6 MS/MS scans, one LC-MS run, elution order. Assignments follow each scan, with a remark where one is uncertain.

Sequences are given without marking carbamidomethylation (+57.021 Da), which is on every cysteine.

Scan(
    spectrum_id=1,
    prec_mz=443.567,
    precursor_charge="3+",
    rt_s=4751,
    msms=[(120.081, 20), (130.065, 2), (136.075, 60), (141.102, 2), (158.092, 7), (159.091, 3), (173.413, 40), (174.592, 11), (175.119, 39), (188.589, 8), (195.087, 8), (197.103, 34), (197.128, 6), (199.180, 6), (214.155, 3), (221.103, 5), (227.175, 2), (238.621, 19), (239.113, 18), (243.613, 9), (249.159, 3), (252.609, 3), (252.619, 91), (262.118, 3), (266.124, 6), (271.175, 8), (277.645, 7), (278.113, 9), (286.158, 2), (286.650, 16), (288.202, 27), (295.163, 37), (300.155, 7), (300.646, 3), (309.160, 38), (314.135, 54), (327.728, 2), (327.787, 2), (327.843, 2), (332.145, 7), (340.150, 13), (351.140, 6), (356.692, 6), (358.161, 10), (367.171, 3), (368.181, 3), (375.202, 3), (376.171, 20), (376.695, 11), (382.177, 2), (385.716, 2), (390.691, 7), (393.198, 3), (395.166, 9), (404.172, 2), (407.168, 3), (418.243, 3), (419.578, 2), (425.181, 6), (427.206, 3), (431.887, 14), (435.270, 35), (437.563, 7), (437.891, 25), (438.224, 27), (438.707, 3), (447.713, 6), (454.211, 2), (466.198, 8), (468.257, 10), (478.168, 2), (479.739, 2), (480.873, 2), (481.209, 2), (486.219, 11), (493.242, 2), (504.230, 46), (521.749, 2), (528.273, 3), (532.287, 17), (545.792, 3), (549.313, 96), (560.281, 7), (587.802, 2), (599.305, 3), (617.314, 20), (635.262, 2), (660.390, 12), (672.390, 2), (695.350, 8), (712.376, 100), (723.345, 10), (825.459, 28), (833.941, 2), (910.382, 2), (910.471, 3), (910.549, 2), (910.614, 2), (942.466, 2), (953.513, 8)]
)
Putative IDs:
1. HTHQLYNFLR 0.99
Fragment assignments:
* 712.376 = y_5
* 549.313 = y_4
* 252.619 = b_4^2
* 136.075 = Imm-Y
* 504.230 = b_4
* 175.119 = y_1
* 309.160 = b_5^2
* 435.270 = y_3
* 825.459 = y_6
* 438.224 = p-NH3^3 iso1
* 288.202 = y_2
* 437.891 = p-NH3^3
* 617.314 = b_5
* 376.171 = b_3
* 120.081 = Imm-F
* 239.113 = b_2
* 532.287 = y_4-NH3
* 486.219 = b_4-H2O
* 358.161 = b_3-H2O
* 243.613 = b_4-H2O^2
* 278.113 = internal-YN
* 695.350 = y_5-NH3
* 188.589 = b_3^2
* 953.513 = y_7
* 271.175 = y_2-NH3
* 158.092 = y_1-NH3
* 300.155 = b_5-H2O^2
* 437.563 = p-H2O^3
* 390.691 = b_6^2
* 447.713 = b_7^2
* 266.124 = internal-HQ
* 425.181 = internal-YNF
* 356.692 = y_5^2
* 221.103 = b_2-H2O
* 262.118 = internal-NF
* 375.202 = internal-NFL
* 599.305 = b_5-H2O
* 418.243 = y_3-NH3
* 545.792 = y_8^2
* 367.171 = internal-THQ
* 300.646 = b_5-NH3^2
* 438.707 = b_7-H2O^2
* 382.177 = b_6-NH3^2
* 587.802 = y_9-NH3^2

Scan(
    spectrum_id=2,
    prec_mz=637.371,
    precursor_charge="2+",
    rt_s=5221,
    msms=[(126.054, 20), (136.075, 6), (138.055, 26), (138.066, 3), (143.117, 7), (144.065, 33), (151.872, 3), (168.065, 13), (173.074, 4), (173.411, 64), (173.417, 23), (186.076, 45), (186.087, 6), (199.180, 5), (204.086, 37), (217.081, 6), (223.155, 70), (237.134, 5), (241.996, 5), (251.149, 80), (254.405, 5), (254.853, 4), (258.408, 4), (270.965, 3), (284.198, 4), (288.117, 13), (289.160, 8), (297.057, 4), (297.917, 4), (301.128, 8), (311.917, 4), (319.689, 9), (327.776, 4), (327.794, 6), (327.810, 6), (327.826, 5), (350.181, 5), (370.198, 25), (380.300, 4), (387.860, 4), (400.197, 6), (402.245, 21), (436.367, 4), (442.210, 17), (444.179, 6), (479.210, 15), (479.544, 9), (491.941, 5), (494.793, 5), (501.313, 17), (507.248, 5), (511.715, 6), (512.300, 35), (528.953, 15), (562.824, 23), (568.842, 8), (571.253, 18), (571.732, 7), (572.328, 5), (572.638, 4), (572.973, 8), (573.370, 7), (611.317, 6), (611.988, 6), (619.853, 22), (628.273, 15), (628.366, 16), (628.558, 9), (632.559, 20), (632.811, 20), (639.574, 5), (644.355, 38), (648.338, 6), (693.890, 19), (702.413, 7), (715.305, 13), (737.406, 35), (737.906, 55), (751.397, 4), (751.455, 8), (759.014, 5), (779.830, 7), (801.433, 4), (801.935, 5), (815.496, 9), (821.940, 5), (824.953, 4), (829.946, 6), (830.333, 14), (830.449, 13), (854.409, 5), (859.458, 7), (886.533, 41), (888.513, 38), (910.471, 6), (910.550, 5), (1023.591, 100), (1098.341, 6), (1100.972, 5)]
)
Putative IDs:
1. HIHALELVVSR 0.98
Fragment assignments:
* 1023.591 = y_9
* 251.149 = b_2
* 223.155 = a_2
* 886.533 = y_8
* 512.300 = y_9^2
* 370.198 = b_3-H2O
* 628.366 = p-H2O^2
* 815.496 = y_7
* 568.842 = y_10^2
* 573.370 = y_5
* 702.413 = y_6
* 572.328 = b_5

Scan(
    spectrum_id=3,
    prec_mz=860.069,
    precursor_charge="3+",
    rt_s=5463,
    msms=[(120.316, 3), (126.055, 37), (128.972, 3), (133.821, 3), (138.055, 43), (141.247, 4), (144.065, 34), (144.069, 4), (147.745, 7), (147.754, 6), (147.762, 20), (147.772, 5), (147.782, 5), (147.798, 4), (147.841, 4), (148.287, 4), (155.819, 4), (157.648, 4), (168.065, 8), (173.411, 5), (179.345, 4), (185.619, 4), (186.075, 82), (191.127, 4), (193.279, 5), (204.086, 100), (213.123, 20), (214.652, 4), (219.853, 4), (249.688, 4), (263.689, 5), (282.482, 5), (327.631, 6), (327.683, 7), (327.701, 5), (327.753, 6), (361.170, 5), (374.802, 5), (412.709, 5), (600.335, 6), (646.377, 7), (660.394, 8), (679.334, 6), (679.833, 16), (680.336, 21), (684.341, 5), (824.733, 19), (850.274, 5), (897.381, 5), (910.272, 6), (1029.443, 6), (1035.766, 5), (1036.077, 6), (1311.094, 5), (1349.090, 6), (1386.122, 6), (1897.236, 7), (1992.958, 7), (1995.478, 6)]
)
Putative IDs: no peptide assigned

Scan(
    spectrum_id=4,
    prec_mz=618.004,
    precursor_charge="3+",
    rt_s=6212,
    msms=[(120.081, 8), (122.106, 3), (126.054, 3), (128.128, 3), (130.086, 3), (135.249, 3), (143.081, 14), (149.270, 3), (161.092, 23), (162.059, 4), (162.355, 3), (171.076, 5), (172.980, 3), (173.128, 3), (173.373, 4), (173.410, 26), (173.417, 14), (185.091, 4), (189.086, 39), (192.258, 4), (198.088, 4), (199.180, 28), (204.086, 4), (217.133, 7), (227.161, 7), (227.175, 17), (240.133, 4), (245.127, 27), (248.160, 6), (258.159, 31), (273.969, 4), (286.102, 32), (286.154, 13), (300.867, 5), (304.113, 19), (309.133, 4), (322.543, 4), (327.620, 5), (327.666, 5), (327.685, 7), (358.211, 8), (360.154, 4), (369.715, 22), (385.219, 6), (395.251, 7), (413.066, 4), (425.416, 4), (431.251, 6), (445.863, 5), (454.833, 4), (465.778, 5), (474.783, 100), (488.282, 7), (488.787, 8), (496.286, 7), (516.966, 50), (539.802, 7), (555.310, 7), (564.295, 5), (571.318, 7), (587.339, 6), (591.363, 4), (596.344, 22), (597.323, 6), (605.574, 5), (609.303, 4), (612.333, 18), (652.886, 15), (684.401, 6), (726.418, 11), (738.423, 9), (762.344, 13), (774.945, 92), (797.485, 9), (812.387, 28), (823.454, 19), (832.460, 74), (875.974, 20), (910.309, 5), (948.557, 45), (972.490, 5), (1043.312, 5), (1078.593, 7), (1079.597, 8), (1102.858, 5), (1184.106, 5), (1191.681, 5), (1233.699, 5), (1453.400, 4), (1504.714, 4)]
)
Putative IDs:
1. TSDPFILSGHILSVHTK 0.99
Fragment assignments:
* 774.945 = y_14^2
* 832.460 = y_15^2
* 516.966 = y_14^3
* 189.086 = b_2
* 286.102 = b_3-H2O
* 199.180 = internal-IL-CO
* 245.127 = internal-PF
* 161.092 = a_2
* 596.344 = y_11^2
* 875.974 = y_16^2
* 304.113 = b_3
* 823.454 = y_15-H2O^2
* 612.333 = p-NH3^3
* 227.175 = internal-IL
* 652.886 = y_12^2
* 726.418 = y_13^2
* 797.485 = y_7
* 120.081 = Imm-F
* 358.211 = internal-PFI
* 1079.597 = y_10 iso1
* 555.310 = y_15^3
* 571.318 = y_5
* 1078.593 = y_10
* 496.286 = y_9^2
* 539.802 = y_10^2
* 217.133 = internal-PF-CO
* 684.401 = y_6
* 587.339 = y_11-H2O^2
* 248.160 = y_2
* 385.219 = y_3
* 171.076 = b_2-H2O
* 1191.681 = y_11
* 360.154 = internal-DPF
* 130.086 = y_1-NH3

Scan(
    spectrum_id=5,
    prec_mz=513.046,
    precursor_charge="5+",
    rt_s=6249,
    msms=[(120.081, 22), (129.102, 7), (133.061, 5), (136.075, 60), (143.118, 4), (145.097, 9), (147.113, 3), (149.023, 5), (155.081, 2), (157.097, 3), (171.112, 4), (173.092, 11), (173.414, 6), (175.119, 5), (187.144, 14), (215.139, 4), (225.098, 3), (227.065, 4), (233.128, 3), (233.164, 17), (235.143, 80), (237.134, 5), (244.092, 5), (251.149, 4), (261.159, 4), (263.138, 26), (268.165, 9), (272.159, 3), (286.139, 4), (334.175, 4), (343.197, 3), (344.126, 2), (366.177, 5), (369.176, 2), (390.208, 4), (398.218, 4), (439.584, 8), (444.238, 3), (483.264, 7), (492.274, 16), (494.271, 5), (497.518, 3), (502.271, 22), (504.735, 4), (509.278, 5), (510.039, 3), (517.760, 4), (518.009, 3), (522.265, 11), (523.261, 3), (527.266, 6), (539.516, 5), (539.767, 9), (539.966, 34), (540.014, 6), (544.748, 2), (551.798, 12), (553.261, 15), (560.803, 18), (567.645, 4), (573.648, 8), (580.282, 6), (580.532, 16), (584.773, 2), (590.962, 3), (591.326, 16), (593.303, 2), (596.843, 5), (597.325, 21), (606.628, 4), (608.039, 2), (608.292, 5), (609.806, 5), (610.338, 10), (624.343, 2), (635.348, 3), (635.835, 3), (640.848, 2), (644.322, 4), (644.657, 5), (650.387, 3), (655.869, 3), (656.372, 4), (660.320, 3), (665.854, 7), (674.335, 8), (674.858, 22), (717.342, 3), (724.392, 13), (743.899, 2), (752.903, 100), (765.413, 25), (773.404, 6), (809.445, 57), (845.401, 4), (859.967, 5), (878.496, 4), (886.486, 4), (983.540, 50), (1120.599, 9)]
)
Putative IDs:
1. DQYSHLLSDHFLPYQGHNSFR 0.90
Fragment assignments:
* 136.075 = Imm-Y
* 120.081 = Imm-F
* 553.261 = y_9^2
* 674.335 = y_11-H2O^2
* 244.092 = b_2
* 644.657 = y_16^3 iso1
* 175.119 = y_1
* 609.806 = y_10^2
* 845.401 = y_7
* 227.065 = b_2-NH3
* 606.628 = y_15^3
* 644.322 = y_16^3
* 504.735 = y_8^2
* 717.342 = y_6
* 523.261 = y_4
* 660.320 = y_5
* 369.176 = y_9^3
* 544.748 = y_9-NH3^2

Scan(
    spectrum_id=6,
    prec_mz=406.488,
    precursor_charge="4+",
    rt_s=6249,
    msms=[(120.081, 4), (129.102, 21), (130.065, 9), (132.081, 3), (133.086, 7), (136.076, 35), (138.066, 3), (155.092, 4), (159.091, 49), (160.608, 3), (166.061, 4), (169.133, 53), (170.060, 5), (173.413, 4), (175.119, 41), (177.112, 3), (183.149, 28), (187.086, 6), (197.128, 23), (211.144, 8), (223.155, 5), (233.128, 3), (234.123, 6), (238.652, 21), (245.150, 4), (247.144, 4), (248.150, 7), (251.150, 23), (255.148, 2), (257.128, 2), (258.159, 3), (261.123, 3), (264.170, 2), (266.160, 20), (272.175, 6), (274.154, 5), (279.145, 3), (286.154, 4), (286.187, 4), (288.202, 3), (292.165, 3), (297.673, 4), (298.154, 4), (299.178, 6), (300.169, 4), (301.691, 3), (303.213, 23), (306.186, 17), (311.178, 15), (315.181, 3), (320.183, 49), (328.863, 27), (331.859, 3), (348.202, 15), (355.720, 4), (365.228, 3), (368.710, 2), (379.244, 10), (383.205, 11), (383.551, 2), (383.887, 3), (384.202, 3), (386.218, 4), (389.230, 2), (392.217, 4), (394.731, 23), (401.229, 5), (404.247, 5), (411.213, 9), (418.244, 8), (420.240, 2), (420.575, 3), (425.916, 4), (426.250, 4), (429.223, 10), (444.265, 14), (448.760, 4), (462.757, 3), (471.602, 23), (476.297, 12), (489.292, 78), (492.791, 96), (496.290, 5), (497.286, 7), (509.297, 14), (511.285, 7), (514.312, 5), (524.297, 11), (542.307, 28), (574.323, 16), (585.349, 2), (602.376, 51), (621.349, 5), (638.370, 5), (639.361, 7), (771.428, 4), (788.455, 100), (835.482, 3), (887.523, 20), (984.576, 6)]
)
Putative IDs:
1. PLHKYPVWLWKR 0.99
Fragment assignments:
* 788.455 = y_5
* 492.791 = y_7^2
* 489.292 = y_3
* 169.133 = internal-PV-CO
* 602.376 = y_4
* 320.183 = b_5^2
* 159.091 = Imm-W
* 175.119 = y_1
* 136.076 = Imm-Y
* 542.307 = internal-LHKY
* 183.149 = a_2
* 328.863 = y_7^3
* 197.128 = internal-PV
* 251.150 = internal-LH
* 303.213 = y_2
* 471.602 = y_10^3
* 394.731 = y_5^2
* 238.652 = b_4^2
* 266.160 = internal-HK
* 887.523 = y_6
* 574.323 = y_8^2
* 348.202 = b_3
* 311.178 = b_5-H2O^2
* 509.297 = y_11^3
* 444.265 = y_6^2
* 476.297 = b_4
* 383.205 = internal-PVW
* 379.244 = internal-LHK
* 429.223 = internal-HKY
* 418.244 = b_7^2
* 211.144 = b_2
* 511.285 = b_8^2
* 639.361 = b_5
* 984.576 = y_7
* 272.175 = internal-WL-CO
* 621.349 = b_5-H2O
* 496.290 = internal-PVWL
* 223.155 = internal-LH-CO
* 638.370 = y_9^2
* 245.150 = y_3^2
* 426.250 = y_9^3 iso1
* 386.218 = y_5-NH3^2
* 425.916 = y_9^3
* 771.428 = y_5-NH3
* 286.154 = internal-VW
* 286.187 = y_2-NH3
* 300.169 = internal-WL
* 292.165 = internal-KY
* 301.691 = y_4^2
* 261.123 = internal-YP
* 315.181 = internal-WK
* 233.128 = internal-YP-CO
* 258.159 = internal-VW-CO
* 835.482 = b_7
* 368.710 = b_6^2
* 585.349 = y_4-NH3
* 264.170 = internal-KY-CO

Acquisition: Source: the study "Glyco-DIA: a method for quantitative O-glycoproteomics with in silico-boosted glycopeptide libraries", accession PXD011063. The sample analysed here came from Homo sapiens. The protease used was trypsin. MS2 spectra: HCD, acquired on Orbitrap Fusion.